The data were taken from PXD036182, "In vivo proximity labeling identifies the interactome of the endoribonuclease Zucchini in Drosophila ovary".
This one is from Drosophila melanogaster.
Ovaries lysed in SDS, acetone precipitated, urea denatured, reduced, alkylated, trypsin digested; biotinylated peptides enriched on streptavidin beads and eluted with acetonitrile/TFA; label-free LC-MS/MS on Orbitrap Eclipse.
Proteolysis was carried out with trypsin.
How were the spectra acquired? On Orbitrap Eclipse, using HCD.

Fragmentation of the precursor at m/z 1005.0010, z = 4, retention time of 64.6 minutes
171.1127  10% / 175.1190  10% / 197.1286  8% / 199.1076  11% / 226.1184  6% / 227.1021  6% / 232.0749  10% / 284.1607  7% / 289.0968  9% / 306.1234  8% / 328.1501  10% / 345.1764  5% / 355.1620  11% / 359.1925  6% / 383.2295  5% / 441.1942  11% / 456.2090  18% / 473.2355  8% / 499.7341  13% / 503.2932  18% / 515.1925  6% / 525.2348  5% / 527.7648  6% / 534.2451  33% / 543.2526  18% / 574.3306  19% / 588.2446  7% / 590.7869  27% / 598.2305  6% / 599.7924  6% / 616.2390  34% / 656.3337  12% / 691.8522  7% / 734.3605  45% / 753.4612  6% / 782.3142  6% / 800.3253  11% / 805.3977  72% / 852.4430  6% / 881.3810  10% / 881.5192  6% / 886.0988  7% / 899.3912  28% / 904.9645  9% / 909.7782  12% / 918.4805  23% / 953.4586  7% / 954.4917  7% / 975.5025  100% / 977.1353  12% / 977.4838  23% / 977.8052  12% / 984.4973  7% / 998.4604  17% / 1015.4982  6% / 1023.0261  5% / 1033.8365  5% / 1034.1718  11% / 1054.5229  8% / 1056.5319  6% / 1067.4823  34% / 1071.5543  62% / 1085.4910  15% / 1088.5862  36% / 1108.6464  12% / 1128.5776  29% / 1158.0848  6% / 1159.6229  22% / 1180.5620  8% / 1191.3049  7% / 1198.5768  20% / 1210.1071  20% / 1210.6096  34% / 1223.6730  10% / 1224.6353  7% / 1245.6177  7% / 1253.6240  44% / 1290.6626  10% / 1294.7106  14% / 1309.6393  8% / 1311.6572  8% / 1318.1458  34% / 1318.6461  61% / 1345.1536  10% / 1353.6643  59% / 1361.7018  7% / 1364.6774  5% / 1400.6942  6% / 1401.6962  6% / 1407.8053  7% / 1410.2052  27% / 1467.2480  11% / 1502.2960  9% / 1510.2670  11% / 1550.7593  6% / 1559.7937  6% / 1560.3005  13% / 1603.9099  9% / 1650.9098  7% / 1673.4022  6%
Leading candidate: SPE[Methyl]QC[Carbamidomethyl]PSVVSLLAESYNPHVRYGAAMALGIAC[Carbamidomethyl]AGTGLR
Estimated probability: 55%
Runners-up: PSE[Methyl]QC[Carbamidomethyl]PSVVSLLAESYNPHVRYGAAMALGIAC[Carbamidomethyl]AGTGLR 20%
Observed mass: 4015.975 Da
Peak identities for the leading candidate:
mz,ion
175.1190,y1
503.2932,y5
574.3306,y6
734.3605,y7
805.3977,y8
918.4805,y9
975.5025,y10
1088.5862,y11
1159.6229,y12
1290.6626,y13
1361.7018,y14
904.9645,y18^2
954.4917,y19^2
1023.0261,y20^2
1071.5543,y21^2
1128.5776,y22^2
1210.1071,y23^2
1253.6240,y24^2
1318.1458,y25^2
1353.6643,y26^2
1410.2052,y27^2
1510.2670,y29^2
1559.7937,y30^2
328.1501,b3
456.2090,b4
616.2390,b5
800.3253,b7
899.3912,b8
998.4604,b9
1085.4910,b10
1198.5768,b11
1311.6572,b12
886.0988,b24^3
909.7782,b25^3
953.4586,b26^3
977.1353,b27^3
1033.8365,b29^3
1309.6393,y25-NH3^2
1345.1536,y26-NH3^2
1401.6962,y27-NH3^2
598.2305,b5-H2O
782.3142,b7-H2O
881.3810,b8-H2O
1067.4823,b10-H2O
1180.5620,b11-H2O
1364.6774,b13-H2O
588.2446,a5
171.1127,int LG
232.0749,int AC[Carbamidomethyl]
284.1607,int PSV
289.0968,int QC[Carbamidomethyl]
383.2295,int PSVV
1034.1718,b29^3 iso1
1210.6096,y23^2 iso1
1318.6461,y25^2 iso1
1560.3005,y30^2 iso1